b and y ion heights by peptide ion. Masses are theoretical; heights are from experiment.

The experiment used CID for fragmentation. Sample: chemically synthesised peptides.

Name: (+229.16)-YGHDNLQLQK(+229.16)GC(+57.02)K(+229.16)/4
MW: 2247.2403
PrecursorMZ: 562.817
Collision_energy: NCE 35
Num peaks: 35
294.161 6 b3++
351.674 16 b4++
360.220 3 y5+++
376.276 13 y1
393.234 1 b1
397.914 7 y6+++
408.696 43 b5++
440.600 5 y7+++
450.255 6 b2
465.238 49 b6++
475.797 41 y4++
478.295 6 y8+++
516.310 6 y9+++
529.267 80 b7++
536.306 16 y2
539.826 53 y5++
552.647 25 b10+++
554.652 51 y10+++
571.654 6 b11+++
585.809 28 b8++
587.314 10 b3
593.328 24 y3
596.368 100 y6++
600.338 3 y11+++
619.345 13 y12+++
624.998 5 b12+++
649.838 11 b9++
660.397 82 y7++
702.341 6 b4
716.939 29 y8++
773.961 15 y9++
816.384 3 b5
831.474 7 y10++
929.468 4 b6
1057.526 1 b7

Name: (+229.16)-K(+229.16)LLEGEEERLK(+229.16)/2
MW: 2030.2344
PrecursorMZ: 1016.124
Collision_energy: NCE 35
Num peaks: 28
376.276 14 y1
489.360 14 y2
545.309 1 y7++
564.855 2 b6++
587.428 47 b1
609.830 1 y8++
629.376 3 b7++
645.461 48 y3
693.898 6 b8++
700.512 25 b2
722.914 3 y10++
771.948 32 b9++
774.503 77 y4
813.596 29 b3
828.490 8 b10++
903.546 35 y5
942.639 96 b4
999.660 29 b5
1032.589 4 y6
1089.610 100 y7
1128.703 36 b6
1218.653 24 y8
1257.745 57 b7
1331.737 29 y9
1386.788 40 b8
1444.821 52 y10
1542.889 5 b9
1655.973 9 b10

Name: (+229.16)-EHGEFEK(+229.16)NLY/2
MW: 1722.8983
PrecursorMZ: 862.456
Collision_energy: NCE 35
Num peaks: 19
359.213 18 b1
479.727 2 b6++
496.272 10 b2
553.293 7 b3
614.824 2 y8++
658.356 40 b7++
682.336 19 b4
683.354 17 y9++
715.377 83 b8++
766.466 24 y4
771.919 100 b9++
829.404 29 b5
895.509 8 y5
958.447 20 b6
1042.577 19 y6
1171.620 8 y7
1228.641 26 y8
1315.705 1 b7
1365.700 20 y9

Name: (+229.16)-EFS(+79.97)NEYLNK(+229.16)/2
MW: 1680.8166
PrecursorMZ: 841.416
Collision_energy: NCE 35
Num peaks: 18
359.213 39 b1
376.276 50 y1
490.319 37 y2
505.279 1 y6++
506.281 29 b2
603.403 49 y3
662.313 3 y8++
673.280 2 b3
766.466 73 y4
787.323 6 b4
895.509 19 y5
916.365 28 b5
1009.552 100 y6
1079.428 27 b6
1176.550 14 y7
1192.512 17 b7
1306.555 16 b8
1323.618 11 y8

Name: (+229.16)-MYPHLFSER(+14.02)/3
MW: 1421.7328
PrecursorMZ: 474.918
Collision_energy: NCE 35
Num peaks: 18
189.135 7 y1
318.177 1 y2
333.184 2 y5++
361.211 2 b1
379.696 100 b4++
401.714 4 y6++
405.209 12 y3
436.239 24 b5++
450.240 4 y7++
509.773 7 b6++
524.274 30 b2
552.278 61 y4
553.289 19 b7++
617.810 8 b8++
621.327 13 b3
665.362 48 y5
758.386 8 b4
802.421 2 y6

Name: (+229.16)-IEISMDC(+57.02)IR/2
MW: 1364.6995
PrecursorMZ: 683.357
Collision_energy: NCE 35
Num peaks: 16
288.203 3 y2
343.254 21 b1
447.712 1 y7++
448.234 99 y3
472.297 46 b2
563.261 6 y4
585.381 21 b3
672.413 20 b4
694.301 5 y5
781.333 20 y6
803.453 8 b5
894.417 31 y7
918.480 100 b6
1023.460 36 y8
1078.511 17 b7
1191.595 11 b8

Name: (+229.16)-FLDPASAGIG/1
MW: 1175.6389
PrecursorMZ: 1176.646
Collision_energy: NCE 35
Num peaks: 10
377.239 6 b1
490.323 9 b2
572.304 4 y7
605.350 100 b3
702.402 2 b4
773.440 11 b5
860.472 13 b6
931.509 21 b7
988.530 28 b8
1101.614 48 b9